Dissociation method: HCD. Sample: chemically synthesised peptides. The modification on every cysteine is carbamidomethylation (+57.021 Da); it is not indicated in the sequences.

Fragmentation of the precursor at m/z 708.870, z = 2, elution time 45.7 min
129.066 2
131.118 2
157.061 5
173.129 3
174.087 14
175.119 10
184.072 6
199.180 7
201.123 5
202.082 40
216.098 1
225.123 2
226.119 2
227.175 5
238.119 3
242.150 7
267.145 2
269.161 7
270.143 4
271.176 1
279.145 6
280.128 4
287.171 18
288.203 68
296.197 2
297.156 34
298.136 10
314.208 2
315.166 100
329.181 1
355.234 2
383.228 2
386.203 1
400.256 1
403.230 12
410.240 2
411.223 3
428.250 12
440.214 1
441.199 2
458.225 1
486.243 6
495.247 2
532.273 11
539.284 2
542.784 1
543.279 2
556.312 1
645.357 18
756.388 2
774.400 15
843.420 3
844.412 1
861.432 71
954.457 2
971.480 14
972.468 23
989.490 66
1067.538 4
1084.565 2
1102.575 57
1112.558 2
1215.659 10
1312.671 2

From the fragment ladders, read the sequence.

A neutral mass of 1415.725 Da follows from the precursor at m/z 708.870 with charge 2+.

The y series is read from the C-terminus and starts from water plus a proton (19.018):
y1 175.119: +156.101 = R
y2 288.203: +113.084 = L/I
y3 403.230: +115.027 = D
y4 532.273: +129.043 = E
y5 645.357: +113.084 = L/I
y6 774.400: +129.043 = E
y7 861.432: +87.032 = S
y8 989.490: +128.058 = Q
y9 1102.575: +113.085 = L/I
y10 1215.659: +113.084 = L/I
The last y ion falls 201.07 short of MH+, which corresponds to possibly N + S

b ions: N-terminus first, starting mass one proton (1.007):
b2 202.082: +201.075 = possibly N + S
b3 315.166: +113.084 = L/I
b4 428.250: +113.084 = L/I
b5 556.312: +128.062 = Q

Reading, N- to C-terminus: {201.075}LLQSELEDLR (unresolved stretches are given as masses). L is written for L/I.

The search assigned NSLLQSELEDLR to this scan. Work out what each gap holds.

201.075: NS, 201.075 by calculation
Peptide mass: 1415.726 Da (calculated).

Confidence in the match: 99%
Peak annotations:
ion	m/z
b3	315.166
y7	861.432
y2	288.203
y8	989.490
y9	1102.575
b2	202.082
b3-H2O	297.156
y8-NH3	972.468
y5	645.357
a3	287.171
y6	774.400
a2	174.087
y8-H2O	971.480
b4	428.250
y3	403.230
y4	532.273
y10	1215.659
b3-NH3	298.136
y1	175.119
internal LL-CO	199.180
internal LQ	242.150
y8-H2O^2	486.243
b2-H2O	184.072
internal LL	227.175
internal SL	201.123
internal SL-CO	173.129
y7-H2O	843.420
b4-NH3	411.223
y6-H2O	756.388
internal LLQ	355.234
y9-H2O	1084.565
internal SLL	314.208
y9-NH3^2	543.279
b4-H2O	410.240
y8^2	495.247
b5-NH3	539.284
internal SLL-H2O	296.197
y7-NH3	844.412
a4	400.256
b5	556.312
y2-NH3	271.176
y3-NH3	386.203
internal QS	216.098
internal LQS	329.181
internal LQSE	458.225
y9-H2O^2	542.784